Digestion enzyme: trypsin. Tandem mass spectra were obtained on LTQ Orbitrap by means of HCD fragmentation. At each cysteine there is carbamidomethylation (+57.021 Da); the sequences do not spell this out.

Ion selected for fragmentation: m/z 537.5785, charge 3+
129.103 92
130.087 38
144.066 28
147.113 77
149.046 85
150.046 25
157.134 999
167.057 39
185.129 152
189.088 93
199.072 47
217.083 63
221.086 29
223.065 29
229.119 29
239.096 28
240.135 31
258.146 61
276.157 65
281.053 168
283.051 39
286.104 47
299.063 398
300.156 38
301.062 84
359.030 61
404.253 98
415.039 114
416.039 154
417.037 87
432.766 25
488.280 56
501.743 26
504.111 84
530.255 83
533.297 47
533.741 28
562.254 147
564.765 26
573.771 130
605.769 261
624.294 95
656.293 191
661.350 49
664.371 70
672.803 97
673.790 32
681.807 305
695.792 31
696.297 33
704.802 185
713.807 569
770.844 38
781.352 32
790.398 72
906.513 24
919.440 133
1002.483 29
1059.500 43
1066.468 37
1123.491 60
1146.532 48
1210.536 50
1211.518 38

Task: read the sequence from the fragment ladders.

Precursor record: m/z 537.5785 | charge 3+ | neutral mass 1609.714 Da.

Here is the y series, read from the C-terminus and starting from water plus a proton (19.018):
y1 147.113: +128.095 = K
y2 276.157: +129.044 = E
y3 404.253: +128.096 = K
y4 533.297: +129.044 = E
y5 661.350: +128.053 = Q
y6 790.398: +129.048 = E
y7 919.440: +129.042 = E
y8 1066.468: +147.028 = M(+15.99)
y9 1123.491: +57.023 = G
y10 1210.536: +87.045 = S
Step from the last y ion to MH+: 400.18 = an unread stretch

b ladder (N-terminus first), start = proton (1.007):
b2 185.129: +184.122 = a gap that could be A + L/I
b3 300.156: +115.027 = D

Across the two ladders, b 300.156 to the complement of y 1210.536: 101.04 = T

So far the sequence reads <gap 184.122>DTSGM(ox)EEQEKEK, with masses in place of the unread parts.

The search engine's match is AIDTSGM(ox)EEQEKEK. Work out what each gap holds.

Gap 184.122 -> AI (184.121)
The peptide's calculated mass is 1609.714 Da.

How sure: confident, 99%
Explained peaks: 129.103 is y(1)-H2O | 130.087 is y(1)-NH3 | 147.113 is y(1) | 157.134 is a(2) | 185.129 is b(2) | 189.088 is TS internal | 199.072 is DT-H2O internal | 217.083 is DT internal | 229.119 is ID internal | 258.146 is y(2)-H2O | 276.157 is y(2) | 300.156 is b(3) | 404.253 is y(3) | 501.743 is y(8)-CH4SO++ | 530.255 is y(9)-CH4SO++ | 533.297 is y(4) | 533.741 is y(8)++ | 562.254 is y(9)++ | 573.771 is y(10)-CH4SO++ | 605.769 is y(10)++ | 624.294 is y(11)-CH4SO++ | 656.293 is y(11)++ | 661.350 is y(5) | 681.807 is y(12)-CH4SO++ | 704.802 is y(12)-H2O++ | 713.807 is y(12)++ | 790.398 is y(6) | 919.440 is y(7) | 1002.483 is y(8)-CH4SO | 1059.500 is y(9)-CH4SO | 1066.468 is y(8) | 1123.491 is y(9) | 1146.532 is y(10)-CH4SO | 1210.536 is y(10)